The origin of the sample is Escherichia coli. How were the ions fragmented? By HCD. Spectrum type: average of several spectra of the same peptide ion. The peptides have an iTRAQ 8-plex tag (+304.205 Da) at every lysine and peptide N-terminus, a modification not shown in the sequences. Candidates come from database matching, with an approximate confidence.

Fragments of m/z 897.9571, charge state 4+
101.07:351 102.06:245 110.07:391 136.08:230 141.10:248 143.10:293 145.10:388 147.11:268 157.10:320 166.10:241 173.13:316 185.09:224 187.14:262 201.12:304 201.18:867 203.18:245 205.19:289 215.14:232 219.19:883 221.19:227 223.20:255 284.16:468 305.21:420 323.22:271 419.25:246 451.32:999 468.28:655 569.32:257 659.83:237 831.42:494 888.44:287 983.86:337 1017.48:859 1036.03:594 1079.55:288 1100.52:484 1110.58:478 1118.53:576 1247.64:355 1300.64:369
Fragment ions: 451.32 is y1, 1110.58 is y8, 1247.64 is y9, 1036.03 is y17^2, 1079.55 is y18^2, 468.28 is b1, 569.32 is b2, 831.42 is b4, 888.44 is b5, 1017.48 is b6, 1118.53 is b7, 1100.52 is b7-H2O, 1300.64 is b9-H2O, 157.10 is internal-GV, 173.13 is internal-TV-CO, 185.09 is internal-SP, 187.14 is internal-TL-CO, 201.12 is internal-TV, 215.14 is internal-TL, 101.07 is imm. Q, 102.06 is imm. E, 110.07 is imm. H, 136.08 is imm. Y, 305.21 is cleaved tag
Candidates:
1. YTFDGETVTLSPSQGVNQLHGGPEGFDK (confidence 90%)
Chemical formula: C145[13C]14H242N40[15N]2O52 | Monoisotopic mass: 3587.7994 Da | Explained intensity: 63% | Bonds covered: 11 of 27 | From protein: Aldose 1-epimerase (galM, P0A9C3) | Position in protein: 85-112 | Order taken from the database: F3-D4, V8-L10, P12-L19, G21-D27